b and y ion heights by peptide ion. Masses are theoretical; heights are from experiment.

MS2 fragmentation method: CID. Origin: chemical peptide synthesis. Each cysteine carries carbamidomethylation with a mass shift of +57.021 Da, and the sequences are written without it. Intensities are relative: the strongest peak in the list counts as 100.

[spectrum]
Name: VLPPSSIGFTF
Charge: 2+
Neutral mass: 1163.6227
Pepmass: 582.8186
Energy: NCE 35
166.086[15] = y1
213.160[11] = b2
267.134[40] = y2
310.213[4] = b3
407.265[6] = b4
414.202[9] = y3
471.224[59] = y4
494.297[13] = b5
671.340[9] = y6
694.413[100] = b7
751.435[11] = b8
758.372[15] = y7
855.425[2] = y8
898.503[55] = b9
952.477[11] = y9
999.551[42] = b10

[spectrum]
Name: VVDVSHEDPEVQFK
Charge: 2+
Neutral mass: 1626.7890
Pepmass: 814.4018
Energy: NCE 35
294.181[6] = y2
314.171[6] = b3
413.239[2] = b4
422.240[6] = y3
500.271[1] = b5
521.308[14] = y4
554.251[1] = b10^2+
564.770[10] = y9^2+
603.786[2] = b11^2+
608.286[11] = y10^2+
637.330[6] = b6
650.351[3] = y5
657.820[18] = y11^2+
667.815[3] = b12^2+
715.333[26] = y12^2+
741.349[4] = b13^2+
747.404[100] = y6
764.868[4] = y13^2+
766.373[18] = b7
862.430[21] = y7
881.400[79] = b8
991.473[24] = y8
1107.495[16] = b10
1128.532[22] = y9
1206.564[18] = b11
1215.564[26] = y10
1314.632[1] = y11
1334.622[14] = b12
1429.659[3] = y12
1481.691[6] = b13

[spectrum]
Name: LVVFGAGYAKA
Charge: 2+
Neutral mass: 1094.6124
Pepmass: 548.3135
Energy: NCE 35
213.160[30] = b2
218.150[5] = y2
289.187[4] = y3
312.228[18] = b3
392.703[2] = y8^2+
442.237[24] = y9^2+
452.250[6] = y4
459.297[13] = b4
491.771[4] = y10^2+
503.790[44] = b10^2+
509.272[12] = y5
516.318[12] = b5
580.309[6] = y6
587.355[17] = b6
637.330[38] = y7
644.377[5] = b7
784.399[50] = y8
807.440[8] = b8
878.477[32] = b9
883.467[100] = y9
982.536[2] = y10
1006.572[2] = b10

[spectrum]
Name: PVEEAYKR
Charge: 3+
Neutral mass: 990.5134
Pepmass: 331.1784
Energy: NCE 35
175.119[8] = y1
197.128[13] = b2
233.642[8] = y3^2+
269.161[42] = y4^2+
303.214[16] = y2
326.171[5] = b3
398.203[63] = y6^2+
447.738[100] = y7^2+
455.214[13] = b4
466.277[11] = y3
526.251[5] = b5
537.314[5] = y4
666.357[5] = y5

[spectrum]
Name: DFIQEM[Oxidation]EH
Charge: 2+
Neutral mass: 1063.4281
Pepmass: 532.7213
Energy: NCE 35
263.103[71] = b2
281.102[1] = y4^2+
285.119[5] = y2
345.132[4] = y5^2+
376.187[40] = b3
401.674[71] = y6^2+
432.155[22] = y3
475.208[11] = y7^2+
504.245[36] = b4
561.197[50] = y4
633.288[9] = b5
689.256[100] = y5
780.323[3] = b6
802.340[58] = y6
909.366[2] = b7

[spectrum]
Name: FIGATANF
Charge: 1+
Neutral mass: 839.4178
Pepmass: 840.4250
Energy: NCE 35
261.160[2] = b2
280.129[18] = y2
318.181[4] = b3
351.166[8] = y3
389.218[12] = b4
452.214[30] = y4
490.266[37] = b5
523.251[10] = y5
561.303[80] = b6
580.273[64] = y6
675.346[100] = b7
693.357[10] = y7

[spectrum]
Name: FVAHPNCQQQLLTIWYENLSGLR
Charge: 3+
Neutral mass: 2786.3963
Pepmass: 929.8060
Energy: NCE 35
288.203[1] = y2
345.224[30] = y3
432.257[22] = y4
455.240[1] = b4
541.745[2] = b9^2+
545.341[5] = y5
552.293[2] = b5
569.288[4] = y9^2+
605.775[3] = b10^2+
625.830[3] = y10^2+
659.383[21] = y6
662.317[13] = b11^2+
666.336[1] = b6
676.354[1] = y11^2+
718.859[21] = b12^2+
732.896[4] = y12^2+
769.383[18] = b13^2+
788.426[27] = y7
789.438[8] = y13^2+
826.366[35] = b7
853.467[9] = y14^2+
917.497[12] = y15^2+
918.964[27] = b15^2+
951.489[45] = y8
954.425[3] = b8
981.526[2] = y16^2+
1000.496[11] = b16^2+
1065.017[16] = b17^2+
1082.484[2] = b9
1118.563[2] = y18^2+
1122.039[7] = b18^2+
1137.569[79] = y9
1167.089[2] = y19^2+
1178.581[50] = b19^2+
1210.542[4] = b10
1222.097[100] = b20^2+
1250.653[21] = y10
1271.137[2] = y21^2+
1307.150[44] = b22^2+
1323.626[3] = b11
1351.700[12] = y11
1436.710[5] = b12
1464.785[3] = y12

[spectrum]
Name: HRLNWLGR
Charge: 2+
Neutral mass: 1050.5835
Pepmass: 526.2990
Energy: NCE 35
175.119[18] = y1
232.140[9] = y2
294.167[22] = b2
345.224[9] = y3
354.190[38] = b5^2+
379.719[4] = y6^2+
407.251[4] = b3
410.732[16] = b6^2+
439.243[11] = b7^2+
457.770[27] = y7^2+
521.294[9] = b4
531.304[7] = y4
645.347[22] = y5
707.374[18] = b5
758.431[100] = y6
820.458[27] = b6
877.479[44] = b7

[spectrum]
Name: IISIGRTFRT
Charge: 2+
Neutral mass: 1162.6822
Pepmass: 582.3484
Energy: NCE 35
227.175[11] = b2
276.167[2] = y2
314.207[6] = b3
340.696[2] = y5^2+
369.206[4] = y6^2+
423.235[6] = y3
425.748[6] = y7^2+
427.292[1] = b4
444.769[1] = b8^2+
469.264[19] = y8^2+
484.313[3] = b5
522.819[100] = b9^2+
524.283[33] = y4
525.806[18] = y9^2+
640.414[8] = b6
680.384[2] = y5
737.405[3] = y6
741.462[4] = b7
888.530[7] = b8
937.521[5] = y8
1044.631[2] = b9

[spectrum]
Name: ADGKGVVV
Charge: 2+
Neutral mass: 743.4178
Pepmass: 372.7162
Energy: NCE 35
118.086[24] = y1
186.598[1] = b4^2+
187.071[12] = b2
215.108[1] = b5^2+
217.155[13] = y2
244.093[1] = b3
251.173[11] = y5^2+
314.177[14] = b7^2+
316.223[1] = y3
337.198[2] = y7^2+
501.340[9] = y5
528.278[18] = b6
558.361[28] = y6
627.346[100] = b7
673.388[3] = y7